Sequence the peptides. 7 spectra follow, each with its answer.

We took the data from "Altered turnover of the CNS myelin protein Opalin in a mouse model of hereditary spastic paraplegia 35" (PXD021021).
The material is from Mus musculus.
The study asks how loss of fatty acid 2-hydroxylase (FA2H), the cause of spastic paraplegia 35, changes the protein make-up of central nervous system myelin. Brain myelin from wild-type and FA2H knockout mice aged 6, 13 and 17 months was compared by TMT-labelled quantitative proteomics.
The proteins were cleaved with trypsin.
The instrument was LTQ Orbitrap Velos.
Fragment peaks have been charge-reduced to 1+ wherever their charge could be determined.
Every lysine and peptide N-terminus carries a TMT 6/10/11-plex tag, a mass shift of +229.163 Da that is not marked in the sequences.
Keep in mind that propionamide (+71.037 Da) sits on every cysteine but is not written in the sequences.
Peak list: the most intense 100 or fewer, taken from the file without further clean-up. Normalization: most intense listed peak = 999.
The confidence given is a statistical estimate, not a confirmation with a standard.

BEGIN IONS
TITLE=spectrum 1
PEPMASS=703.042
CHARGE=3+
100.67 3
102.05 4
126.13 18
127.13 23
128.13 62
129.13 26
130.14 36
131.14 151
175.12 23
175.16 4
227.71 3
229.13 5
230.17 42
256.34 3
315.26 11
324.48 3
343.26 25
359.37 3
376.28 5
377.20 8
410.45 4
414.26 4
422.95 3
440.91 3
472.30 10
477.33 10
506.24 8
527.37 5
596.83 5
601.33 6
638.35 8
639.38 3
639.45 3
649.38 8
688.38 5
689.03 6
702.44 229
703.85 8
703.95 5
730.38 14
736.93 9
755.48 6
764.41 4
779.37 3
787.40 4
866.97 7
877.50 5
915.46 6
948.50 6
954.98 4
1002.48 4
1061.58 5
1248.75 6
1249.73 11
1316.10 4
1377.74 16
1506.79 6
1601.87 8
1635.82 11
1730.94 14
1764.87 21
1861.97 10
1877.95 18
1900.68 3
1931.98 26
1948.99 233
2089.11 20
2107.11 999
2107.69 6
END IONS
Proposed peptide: LEEEGQSLKEEMAR
Estimated probability: 0.90
PTMs: only the fixed ones
Calculated mass: 2106.1033 Da
Explained intensity: 69%
From protein: Glial fibrillary acidic protein (Gfap, P03995)
Organism: Mus musculus
Fragment assignments: imm(E) (102.05), reporter (126.13), reporter (127.13), reporter (128.13), reporter (129.13), reporter (130.14), reporter (131.14), y(1)+ (175.12), y(2)-NH3+ (229.13), whole tag (230.17), a(1)+ (315.26), b(1)+ (343.26), y(3)+ (377.20), b(2)+ (472.30), y(4)+ (506.24), y(8)++ (596.83), b(4)+ (730.38), b(9)++ (736.93), b(5)+ (787.40), b(6)+ (915.46), y(10)+ (1377.74), y(11)+ (1506.79), b(10)+ (1601.87), y(12)+ (1635.82), b(11)+ (1730.94), y(13)+ (1764.87), b(12)+ (1861.97), prec+ (2107.11)

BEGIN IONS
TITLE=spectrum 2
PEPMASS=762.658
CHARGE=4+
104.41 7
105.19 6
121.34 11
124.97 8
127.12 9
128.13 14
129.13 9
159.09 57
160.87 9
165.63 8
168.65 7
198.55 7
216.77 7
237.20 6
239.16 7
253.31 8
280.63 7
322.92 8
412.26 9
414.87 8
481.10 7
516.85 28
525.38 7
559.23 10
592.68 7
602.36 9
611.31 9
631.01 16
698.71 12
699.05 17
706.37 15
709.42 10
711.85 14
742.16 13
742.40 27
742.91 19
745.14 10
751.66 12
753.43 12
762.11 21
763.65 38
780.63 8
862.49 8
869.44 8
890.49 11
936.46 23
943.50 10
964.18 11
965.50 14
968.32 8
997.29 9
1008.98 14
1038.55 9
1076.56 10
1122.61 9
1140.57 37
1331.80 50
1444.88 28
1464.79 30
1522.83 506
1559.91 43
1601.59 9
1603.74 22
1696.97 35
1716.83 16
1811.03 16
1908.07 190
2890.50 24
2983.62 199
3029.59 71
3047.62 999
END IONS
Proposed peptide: M[+15.9949]ISEFTWPNHDLPSDKEAVK
Estimated probability: 0.90
PTMs: oxidation on M1
Calculated mass: 3046.6042 Da
Explained intensity: 54%
From protein: Unconventional myosin-Id (Myo1d, Q5SYD0)
Organism: Mus musculus
Fragment assignments: reporter (127.12), reporter (128.13), reporter (129.13), imm(W) (159.09), y(7)+++ (412.26), y(5)++ (516.85), y(14)+++ (698.71), b(4)+ (706.37), b(6)-CH4SO+ (890.49), b(7)+ (1140.57), y(8)+ (1331.80), y(9)+ (1444.88), y(10)+ (1559.91), b(11)+ (1603.74), y(11)+ (1696.97), b(12)+ (1716.83), y(12)+ (1811.03), y(13)+ (1908.07), prec+ (3047.62)

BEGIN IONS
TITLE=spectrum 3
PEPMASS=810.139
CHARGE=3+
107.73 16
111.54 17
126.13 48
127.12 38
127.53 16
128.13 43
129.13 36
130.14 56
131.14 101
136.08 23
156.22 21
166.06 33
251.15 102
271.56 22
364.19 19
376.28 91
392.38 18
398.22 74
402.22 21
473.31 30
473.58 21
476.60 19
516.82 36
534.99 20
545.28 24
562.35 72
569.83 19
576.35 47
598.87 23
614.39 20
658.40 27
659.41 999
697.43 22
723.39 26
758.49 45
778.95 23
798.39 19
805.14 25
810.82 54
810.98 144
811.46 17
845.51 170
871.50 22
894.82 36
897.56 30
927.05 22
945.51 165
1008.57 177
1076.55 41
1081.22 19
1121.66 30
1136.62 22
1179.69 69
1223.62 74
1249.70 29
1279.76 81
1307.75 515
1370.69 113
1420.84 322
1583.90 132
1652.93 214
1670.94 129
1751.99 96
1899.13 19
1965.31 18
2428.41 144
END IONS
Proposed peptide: KALCSFQIYSVPWK
Estimated probability: 0.99
PTMs: only the fixed ones
Calculated mass: 2427.3957 Da
Explained intensity: 72%
From protein: Cystatin-C (Cst3, P21460)
Organism: Mus musculus
Fragment assignments: reporter (126.13), reporter (127.12), reporter (128.13), reporter (129.13), reporter (130.14), reporter (131.14), imm(Y) (136.08), internal IYS (364.19), y(1)+ (376.28), b(4)++ (473.31), b(5)++ (516.82), y(2)+ (562.35), y(3)+ (659.41), y(4)+ (758.49), y(5)+ (845.51), y(6)+ (1008.57), y(7)+ (1121.66), b(6)+ (1179.69), y(8)+ (1249.70), a(7)+ (1279.76), b(7)+ (1307.75), b(8)+ (1420.84), b(9)+ (1583.90), b(10)-H2O+ (1652.93), b(10)+ (1670.94), b(11)-H2O+ (1751.99), prec+ (2428.41)

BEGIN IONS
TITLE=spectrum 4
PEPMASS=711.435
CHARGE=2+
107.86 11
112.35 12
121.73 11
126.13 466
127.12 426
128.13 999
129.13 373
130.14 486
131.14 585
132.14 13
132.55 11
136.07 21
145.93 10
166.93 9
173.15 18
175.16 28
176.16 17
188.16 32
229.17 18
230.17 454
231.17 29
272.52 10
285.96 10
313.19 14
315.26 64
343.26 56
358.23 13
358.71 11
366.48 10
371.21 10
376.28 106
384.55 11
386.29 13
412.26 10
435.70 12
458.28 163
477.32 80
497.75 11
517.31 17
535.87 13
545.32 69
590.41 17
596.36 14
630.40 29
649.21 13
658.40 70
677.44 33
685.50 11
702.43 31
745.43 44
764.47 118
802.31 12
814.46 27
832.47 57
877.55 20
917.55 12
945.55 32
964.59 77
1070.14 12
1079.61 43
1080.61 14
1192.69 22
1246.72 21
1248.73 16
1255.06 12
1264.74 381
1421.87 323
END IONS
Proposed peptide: IDSISSLTK
Estimated probability: 0.99
PTMs: only the fixed ones
Calculated mass: 1420.8543 Da
Explained intensity: 86%
From protein: Reticulon-3 (Rtn3, Q9ES97)
Organism: Mus musculus
Fragment assignments: reporter (126.13), reporter (127.12), reporter (128.13), reporter (129.13), reporter (130.14), reporter (131.14), reporter 13C (132.14), whole tag (230.17), whole tag 13C (231.17), a(1)+ (315.26), b(1)+ (343.26), y(1)+ (376.28), b(2)+ (458.28), y(2)+ (477.32), b(3)+ (545.32), y(3)+ (590.41), a(4)+ (630.40), b(4)+ (658.40), y(4)+ (677.44), prec-H2O++ (702.43), b(5)+ (745.43), y(5)+ (764.47), b(6)-H2O+ (814.46), b(6)+ (832.47), y(6)+ (877.55), a(7)+ (917.55), b(7)+ (945.55), y(7)+ (964.59), y(8)+ (1079.61), prec+ (1421.87)

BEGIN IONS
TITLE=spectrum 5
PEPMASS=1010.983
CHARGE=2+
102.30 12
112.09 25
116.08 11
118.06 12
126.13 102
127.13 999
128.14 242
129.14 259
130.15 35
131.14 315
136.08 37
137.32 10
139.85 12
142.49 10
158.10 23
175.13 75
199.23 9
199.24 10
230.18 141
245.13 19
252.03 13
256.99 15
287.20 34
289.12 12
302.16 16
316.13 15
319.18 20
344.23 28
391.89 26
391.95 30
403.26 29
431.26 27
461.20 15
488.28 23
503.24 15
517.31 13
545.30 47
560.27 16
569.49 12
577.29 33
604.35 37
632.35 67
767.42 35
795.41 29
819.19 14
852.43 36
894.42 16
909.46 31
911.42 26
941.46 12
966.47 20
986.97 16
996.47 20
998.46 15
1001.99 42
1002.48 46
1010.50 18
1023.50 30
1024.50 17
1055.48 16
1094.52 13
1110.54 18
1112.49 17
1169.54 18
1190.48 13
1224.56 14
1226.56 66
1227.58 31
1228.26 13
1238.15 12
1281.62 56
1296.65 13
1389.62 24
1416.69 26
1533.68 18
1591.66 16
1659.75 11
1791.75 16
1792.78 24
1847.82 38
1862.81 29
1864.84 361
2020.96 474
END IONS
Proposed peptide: SIDCPYWAGAPGGPCR
Estimated probability: 0.90
PTMs: only the fixed ones
Calculated mass: 2019.9498 Da
Explained intensity: 55%
From protein: RNA exonuclease 1 homolog (Rexo1, Q7TT28)
Organism: Mus musculus
Fragment assignments: reporter (126.13), reporter (127.13), reporter (128.14), reporter (129.14), reporter (130.15), reporter (131.14), y(4)+ (503.24), a(3)+ (517.31), b(3)+ (545.30), y(5)+ (560.27), prec-H2O++ (1001.99), y(14)+ (1591.66), prec+ (2020.96)

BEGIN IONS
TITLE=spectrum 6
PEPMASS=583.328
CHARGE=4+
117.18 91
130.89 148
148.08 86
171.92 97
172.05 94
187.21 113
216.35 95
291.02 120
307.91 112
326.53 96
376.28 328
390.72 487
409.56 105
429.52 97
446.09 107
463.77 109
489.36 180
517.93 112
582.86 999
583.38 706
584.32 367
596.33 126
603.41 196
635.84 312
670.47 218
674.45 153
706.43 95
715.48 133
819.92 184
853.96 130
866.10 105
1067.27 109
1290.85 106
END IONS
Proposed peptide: HKDTENSPTTSANLK
Estimated probability: 0.90
PTMs: only the fixed ones
Calculated mass: 2329.2846 Da
Explained intensity: 21%
From protein: Breast carcinoma-amplified sequence 1 homolog (Bcas1, Q80YN3)
Organism: Mus musculus
Fragment assignments: y(1)+ (376.28), y(2)+ (489.36), y(3)+ (603.41), b(7)++ (635.84), y(4)+ (674.45), b(11)-H2O++ (819.92)

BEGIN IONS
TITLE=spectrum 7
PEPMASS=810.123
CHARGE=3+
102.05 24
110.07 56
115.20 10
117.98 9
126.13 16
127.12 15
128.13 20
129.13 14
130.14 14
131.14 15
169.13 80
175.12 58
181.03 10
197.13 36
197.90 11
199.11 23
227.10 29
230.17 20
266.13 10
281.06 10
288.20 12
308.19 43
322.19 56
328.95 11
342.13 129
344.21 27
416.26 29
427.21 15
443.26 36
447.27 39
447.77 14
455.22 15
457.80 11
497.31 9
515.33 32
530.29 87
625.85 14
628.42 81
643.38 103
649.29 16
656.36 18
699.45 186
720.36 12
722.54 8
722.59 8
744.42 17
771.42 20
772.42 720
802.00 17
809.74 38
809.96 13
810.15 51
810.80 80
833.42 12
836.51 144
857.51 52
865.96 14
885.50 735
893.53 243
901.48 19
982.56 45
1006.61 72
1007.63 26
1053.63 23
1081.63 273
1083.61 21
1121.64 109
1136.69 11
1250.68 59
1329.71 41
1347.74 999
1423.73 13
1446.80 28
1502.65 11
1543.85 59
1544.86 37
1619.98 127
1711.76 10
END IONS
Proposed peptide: NWIEIPVPEDIGHALVQIR
Estimated probability: 0.99
PTMs: only the fixed ones
Calculated mass: 2427.3477 Da
Explained intensity: 85%
From protein: Contactin-2 (Cntn2, Q61330)
Organism: Mus musculus
Fragment assignments: imm(E) (102.05), imm(H) (110.07), reporter (126.13), reporter (127.12), reporter (128.13), reporter (129.13), reporter (130.14), reporter (131.14), internal PV-CO (169.13), y(1)+ (175.12), internal PV (197.13), internal PE-CO (199.11), internal PE (227.10), whole tag (230.17), y(2)+ (288.20), internal PED (342.13), b(1)+ (344.21), y(3)+ (416.26), y(8)++ (447.27), internal PEDI (455.22), y(4)+ (515.33), b(2)+ (530.29), y(11)++ (625.85), y(5)+ (628.42), b(3)+ (643.38), internal PEDIGH (649.29), y(6)+ (699.45), b(4)+ (772.42), y(7)+ (836.51), a(5)+ (857.51), b(5)+ (885.50), y(8)+ (893.53), b(6)+ (982.56), y(9)+ (1006.61), a(7)+ (1053.63), b(7)+ (1081.63), y(10)+ (1121.64), y(11)+ (1250.68), y(12)-H2O+ (1329.71), y(12)+ (1347.74), y(13)+ (1446.80), y(14)+ (1543.85)